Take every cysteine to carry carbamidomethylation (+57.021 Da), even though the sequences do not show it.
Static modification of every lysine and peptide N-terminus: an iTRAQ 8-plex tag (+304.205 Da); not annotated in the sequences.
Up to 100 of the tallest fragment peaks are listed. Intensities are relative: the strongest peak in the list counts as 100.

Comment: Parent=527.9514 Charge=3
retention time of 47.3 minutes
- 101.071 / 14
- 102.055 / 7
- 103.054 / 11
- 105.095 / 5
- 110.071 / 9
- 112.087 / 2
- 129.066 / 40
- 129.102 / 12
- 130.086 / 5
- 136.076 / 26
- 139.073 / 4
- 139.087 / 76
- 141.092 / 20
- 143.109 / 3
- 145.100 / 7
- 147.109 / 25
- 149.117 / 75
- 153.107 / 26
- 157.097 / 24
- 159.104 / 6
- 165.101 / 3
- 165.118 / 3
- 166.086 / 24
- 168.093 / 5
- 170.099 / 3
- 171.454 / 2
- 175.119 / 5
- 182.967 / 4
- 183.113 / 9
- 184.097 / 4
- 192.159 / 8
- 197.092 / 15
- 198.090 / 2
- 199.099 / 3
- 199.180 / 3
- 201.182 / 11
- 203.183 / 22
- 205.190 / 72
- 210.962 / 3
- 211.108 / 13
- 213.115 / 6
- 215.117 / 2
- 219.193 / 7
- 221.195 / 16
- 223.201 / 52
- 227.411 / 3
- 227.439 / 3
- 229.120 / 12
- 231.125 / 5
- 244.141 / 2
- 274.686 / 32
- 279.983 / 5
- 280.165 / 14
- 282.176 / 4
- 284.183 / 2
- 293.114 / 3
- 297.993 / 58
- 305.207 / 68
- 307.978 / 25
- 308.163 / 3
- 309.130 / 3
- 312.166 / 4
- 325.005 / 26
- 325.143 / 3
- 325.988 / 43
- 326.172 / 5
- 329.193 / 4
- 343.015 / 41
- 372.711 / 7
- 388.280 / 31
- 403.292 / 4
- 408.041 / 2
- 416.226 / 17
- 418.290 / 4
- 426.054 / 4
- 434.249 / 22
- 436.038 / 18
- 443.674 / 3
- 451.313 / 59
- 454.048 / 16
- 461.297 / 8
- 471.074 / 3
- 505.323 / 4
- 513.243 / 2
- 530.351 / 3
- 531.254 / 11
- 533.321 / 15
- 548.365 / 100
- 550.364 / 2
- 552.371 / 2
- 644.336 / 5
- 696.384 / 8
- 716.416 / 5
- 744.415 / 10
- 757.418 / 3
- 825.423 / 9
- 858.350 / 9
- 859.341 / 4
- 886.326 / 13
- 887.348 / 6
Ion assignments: 102.055 (immonium E), 112.087 (immonium R-NH3), 136.076 (immonium Y), 165.101 (y3^2), 175.119 (y1), 215.117 (y2-NH3), 312.166 (y3-NH3), 329.193 (y3), 416.226 (y4), 434.249 (b1), 505.323 (a2), 513.243 (y5-H2O), 531.254 (y5), 533.321 (b2), 644.336 (y6), 696.384 (b3), 757.418 (y7), 825.423 (b4)
Candidate: EVYELLDSPGR, 90%
Calculated monoisotopic mass: 1580.8353 Da
Precursor mass error: -1.8 ppm
Matched intensity: 10%
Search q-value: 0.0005
Neutral mass: 1580.832 Da
Stretches of unproven order: P9-G10

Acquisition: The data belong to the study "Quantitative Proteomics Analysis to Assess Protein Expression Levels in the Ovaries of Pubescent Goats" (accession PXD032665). Sampled organism(s): Capra hircus. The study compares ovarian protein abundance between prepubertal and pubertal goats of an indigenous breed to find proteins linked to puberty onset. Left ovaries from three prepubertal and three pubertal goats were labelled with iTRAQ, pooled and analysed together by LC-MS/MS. Sample details: strain: Anhui white goat; material: ovary; itraq mix: prepubertal and pubertal ovaries. Proteins were proteolysed with trypsin. The data come from Q Exactive HF.